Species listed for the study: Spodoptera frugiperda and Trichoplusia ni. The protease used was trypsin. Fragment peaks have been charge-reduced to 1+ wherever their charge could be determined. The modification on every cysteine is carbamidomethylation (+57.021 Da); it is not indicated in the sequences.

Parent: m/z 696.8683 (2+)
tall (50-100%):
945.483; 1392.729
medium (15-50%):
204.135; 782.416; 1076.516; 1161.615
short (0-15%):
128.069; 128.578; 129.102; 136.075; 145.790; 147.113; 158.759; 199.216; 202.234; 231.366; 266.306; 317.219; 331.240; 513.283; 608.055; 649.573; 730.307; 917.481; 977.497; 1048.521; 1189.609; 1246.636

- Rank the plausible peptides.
  RLQDTPAYMIGK
Assignment confidence: secure, 99%

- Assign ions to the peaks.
  129.102 (y1-H2O), 136.075 (immonium Y), 147.113 (y1), 204.135 (y2), 317.219 (y3), 513.283 (b4), 782.416 (b7), 917.481 (a8), 945.483 (b8), 1048.521 (a9), 1076.516 (b9), 1161.615 (a10), 1189.609 (b10), 1246.636 (b11), 1392.729 (p)

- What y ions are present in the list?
  y1, y2 and y3.